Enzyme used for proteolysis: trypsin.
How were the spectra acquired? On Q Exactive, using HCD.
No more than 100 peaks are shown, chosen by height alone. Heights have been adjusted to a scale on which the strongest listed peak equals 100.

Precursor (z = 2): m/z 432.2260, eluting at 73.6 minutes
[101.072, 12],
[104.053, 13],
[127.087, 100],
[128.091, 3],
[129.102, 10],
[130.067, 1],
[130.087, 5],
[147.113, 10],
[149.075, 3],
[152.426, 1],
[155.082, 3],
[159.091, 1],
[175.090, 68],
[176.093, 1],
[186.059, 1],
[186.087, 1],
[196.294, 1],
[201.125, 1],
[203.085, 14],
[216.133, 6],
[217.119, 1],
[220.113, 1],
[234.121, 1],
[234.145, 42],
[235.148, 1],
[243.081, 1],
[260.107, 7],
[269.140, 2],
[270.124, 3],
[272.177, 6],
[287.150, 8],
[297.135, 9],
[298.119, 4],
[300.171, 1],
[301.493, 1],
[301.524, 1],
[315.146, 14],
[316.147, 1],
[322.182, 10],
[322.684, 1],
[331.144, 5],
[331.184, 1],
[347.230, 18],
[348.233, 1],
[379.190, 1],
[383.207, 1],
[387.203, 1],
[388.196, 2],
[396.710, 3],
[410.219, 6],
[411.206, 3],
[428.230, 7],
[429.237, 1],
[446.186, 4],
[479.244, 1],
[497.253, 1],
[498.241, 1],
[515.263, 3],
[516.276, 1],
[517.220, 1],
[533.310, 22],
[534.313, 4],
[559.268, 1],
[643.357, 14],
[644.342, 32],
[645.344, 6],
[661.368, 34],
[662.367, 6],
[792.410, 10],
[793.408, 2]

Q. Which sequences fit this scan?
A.
1) AMQWISK | 0.99

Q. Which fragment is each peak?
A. y1 at 147.113, y2 at 234.145, y3 at 347.230, y4 at 533.310, y5 at 661.368, y5^2 at 331.184, y6 at 792.410, y6^2 at 396.710, b2 at 203.085, b3 at 331.144, b4 at 517.220, y1-H2O at 129.102, y1-NH3 at 130.087, y2-H2O at 216.133, y2-NH3 at 217.119, y5-H2O at 643.357, y5-NH3 at 644.342, y5-H2O^2 at 322.182, y6-NH3^2 at 388.196, a2 at 175.090, internal IS at 201.125, internal MQ at 260.107, internal WI-CO at 272.177, internal QW-CO at 287.150, internal WI at 300.171, internal QW at 315.146, internal WIS at 387.203, internal QWI at 428.230, internal MQW at 446.186, internal QWIS at 515.263, internal MQWI at 559.268, imm Q at 101.072, imm M at 104.053, imm W at 159.091, a2 13C at 176.093, y2 13C at 235.148, internal QW 13C at 316.147, y5-H2O^2 13C at 322.684, y3 13C at 348.233, internal QWI 13C at 429.237, y4 13C at 534.313, y5-NH3 13C at 645.344, y5 13C at 662.367, y6 13C at 793.408

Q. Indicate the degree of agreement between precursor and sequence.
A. The deviation from the calculated m/z of 432.2258 is +0.4 ppm.

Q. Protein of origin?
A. ATP-dependent 6-phosphofructokinase (pfkpb, A0AB32THG1, Danio rerio), residues 735 to 741 (not unique: other genes encoding it, 1).

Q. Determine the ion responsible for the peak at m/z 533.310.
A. The ion y4 gives the peak at m/z 533.310; it corresponds to the last 4 residues (WISK), charge 1+.